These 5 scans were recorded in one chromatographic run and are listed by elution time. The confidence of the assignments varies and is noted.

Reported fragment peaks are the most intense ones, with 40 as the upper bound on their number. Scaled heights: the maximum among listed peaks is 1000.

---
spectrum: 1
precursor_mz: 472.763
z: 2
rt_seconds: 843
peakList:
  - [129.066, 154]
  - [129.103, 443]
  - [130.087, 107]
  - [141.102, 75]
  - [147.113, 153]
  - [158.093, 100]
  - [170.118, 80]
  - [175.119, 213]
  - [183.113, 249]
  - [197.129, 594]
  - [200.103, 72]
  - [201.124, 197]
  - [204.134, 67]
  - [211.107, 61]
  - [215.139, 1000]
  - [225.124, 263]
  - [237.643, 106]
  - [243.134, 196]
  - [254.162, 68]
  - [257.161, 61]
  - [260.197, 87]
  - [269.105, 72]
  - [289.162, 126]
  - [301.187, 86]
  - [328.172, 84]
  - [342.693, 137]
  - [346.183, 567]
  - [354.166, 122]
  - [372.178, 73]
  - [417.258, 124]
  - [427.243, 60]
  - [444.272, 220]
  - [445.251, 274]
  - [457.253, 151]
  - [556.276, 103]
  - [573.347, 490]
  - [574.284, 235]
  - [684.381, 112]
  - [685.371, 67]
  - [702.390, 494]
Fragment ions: none
Putative peptide: no reliable match

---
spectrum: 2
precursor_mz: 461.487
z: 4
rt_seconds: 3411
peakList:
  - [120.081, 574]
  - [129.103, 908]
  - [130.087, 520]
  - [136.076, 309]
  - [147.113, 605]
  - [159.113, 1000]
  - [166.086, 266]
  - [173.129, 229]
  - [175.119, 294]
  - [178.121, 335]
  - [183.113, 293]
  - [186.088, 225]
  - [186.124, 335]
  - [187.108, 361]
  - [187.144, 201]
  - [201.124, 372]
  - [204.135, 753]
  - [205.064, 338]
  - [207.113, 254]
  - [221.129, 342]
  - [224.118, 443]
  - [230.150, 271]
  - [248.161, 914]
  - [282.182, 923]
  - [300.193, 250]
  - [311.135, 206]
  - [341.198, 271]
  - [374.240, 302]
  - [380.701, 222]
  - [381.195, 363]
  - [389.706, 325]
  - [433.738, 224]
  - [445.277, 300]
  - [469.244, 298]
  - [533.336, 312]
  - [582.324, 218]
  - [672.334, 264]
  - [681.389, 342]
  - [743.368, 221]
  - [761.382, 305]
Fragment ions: 147.11 (y(1) +K), 248.16 (y(2) +T), 533.34 (y(5) +ATI), 201.12 (b(2) +IS), 300.19 (b(3) +V), 129.10 (y(1)-H2O), 130.09 (y(1)-NH3), 230.15 (y(2)-H2O), 183.11 (b(2)-H2O), 282.18 (b(3)-H2O), 173.13 (a(2))
Putative peptide: ISVM[+15.9949]GGEQAANVLATITK plus an aluminium ion in place of three protons (+23.958 Da), site not determined, probability 40% or something unlisted, probability 60%

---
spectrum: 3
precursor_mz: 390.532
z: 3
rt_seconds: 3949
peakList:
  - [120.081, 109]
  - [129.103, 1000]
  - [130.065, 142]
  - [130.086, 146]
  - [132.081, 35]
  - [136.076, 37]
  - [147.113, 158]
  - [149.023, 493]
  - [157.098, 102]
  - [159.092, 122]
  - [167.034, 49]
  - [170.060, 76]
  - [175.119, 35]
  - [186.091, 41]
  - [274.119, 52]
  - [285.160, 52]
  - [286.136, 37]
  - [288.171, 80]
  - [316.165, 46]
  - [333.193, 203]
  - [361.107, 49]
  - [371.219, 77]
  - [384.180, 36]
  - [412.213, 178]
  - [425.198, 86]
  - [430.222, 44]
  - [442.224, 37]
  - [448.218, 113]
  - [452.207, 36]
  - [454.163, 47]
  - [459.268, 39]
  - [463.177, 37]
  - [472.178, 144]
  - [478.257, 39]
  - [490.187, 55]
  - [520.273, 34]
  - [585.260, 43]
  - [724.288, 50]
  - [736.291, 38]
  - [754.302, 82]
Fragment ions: 147.11 (y(1) +K), 333.19 (y(2) +W), 472.18 (y(3) +D[+23.9581]), 585.26 (y(4) +L), 157.10 (b(2) +GV), 130.09 (y(1)-NH3), 316.17 (y(2)-NH3), 454.16 (y(3)-H2O), 129.10 (a(2)), 159.09 (immonium W)
Putative peptide: GVISDILDWK + an aluminium ion in place of three protons (+23.958 Da) (site open), probability 90%
Protein's organism: Homo sapiens

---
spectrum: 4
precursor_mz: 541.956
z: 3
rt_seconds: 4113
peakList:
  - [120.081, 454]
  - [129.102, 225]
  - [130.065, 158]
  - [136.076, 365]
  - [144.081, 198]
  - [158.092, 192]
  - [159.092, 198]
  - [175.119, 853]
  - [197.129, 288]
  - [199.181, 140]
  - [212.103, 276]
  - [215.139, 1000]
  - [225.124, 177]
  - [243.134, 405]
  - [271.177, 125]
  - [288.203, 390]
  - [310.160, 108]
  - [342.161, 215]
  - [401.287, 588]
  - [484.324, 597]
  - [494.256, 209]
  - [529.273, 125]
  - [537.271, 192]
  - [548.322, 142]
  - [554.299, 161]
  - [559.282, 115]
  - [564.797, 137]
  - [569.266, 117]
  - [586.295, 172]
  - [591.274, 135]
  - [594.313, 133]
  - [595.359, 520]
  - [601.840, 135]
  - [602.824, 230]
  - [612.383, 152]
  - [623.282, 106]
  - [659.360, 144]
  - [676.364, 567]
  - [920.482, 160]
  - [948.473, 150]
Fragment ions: none
Putative peptide: no peptide assigned

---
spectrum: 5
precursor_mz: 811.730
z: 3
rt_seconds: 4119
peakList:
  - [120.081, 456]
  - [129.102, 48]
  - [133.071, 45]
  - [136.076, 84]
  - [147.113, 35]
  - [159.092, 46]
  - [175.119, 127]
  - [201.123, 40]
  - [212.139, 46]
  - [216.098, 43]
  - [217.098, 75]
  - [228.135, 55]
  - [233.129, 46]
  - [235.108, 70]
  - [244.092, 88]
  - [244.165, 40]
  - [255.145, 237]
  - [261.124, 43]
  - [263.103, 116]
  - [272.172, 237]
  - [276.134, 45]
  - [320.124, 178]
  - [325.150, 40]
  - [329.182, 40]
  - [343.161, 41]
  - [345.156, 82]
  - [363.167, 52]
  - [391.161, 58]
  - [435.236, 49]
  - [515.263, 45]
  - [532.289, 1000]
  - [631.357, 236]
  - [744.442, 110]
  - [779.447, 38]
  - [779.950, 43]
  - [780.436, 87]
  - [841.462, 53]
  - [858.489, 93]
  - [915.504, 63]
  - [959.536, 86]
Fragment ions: 175.12 (y(1) +R), 272.17 (y(2) +P), 435.24 (y(3) +Y), 532.29 (y(4) +P), 631.36 (y(5) +V), 744.44 (y(6) +L), 858.49 (y(7) +N), 959.54 (y(8) +T), 263.10 (b(2) +FD), 320.12 (b(3) +G), 391.16 (b(4) +A), 255.15 (y(2)-NH3), 515.26 (y(4)-NH3), 841.46 (y(7)-NH3), 235.11 (a(2)), 363.17 (a(4)), 216.10 (int TN), 228.14 (int LN), 233.13 (int PY-CO), 244.09 (int DGA), 261.12 (int PY), 276.13 (int FQ), 329.18 (int TNL), 120.08 (immonium F), 136.08 (immonium Y)
Putative peptide: FDGALNVDLTEFQTNLVPYPR, carrying an aluminium ion in place of three protons (+23.958 Da) at an undetermined site, probability 90%

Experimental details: Sample: Homo sapiens. The sample: strain: HEK293T; material: cells; genotype: overexpression of SFB-tagged ASF1A; treatment: bait: SFB-ASF1A; extract: tandem affinity purification. The sample was digested using trypsin. Fragmentation: HCD; instrument: Q Exactive HF.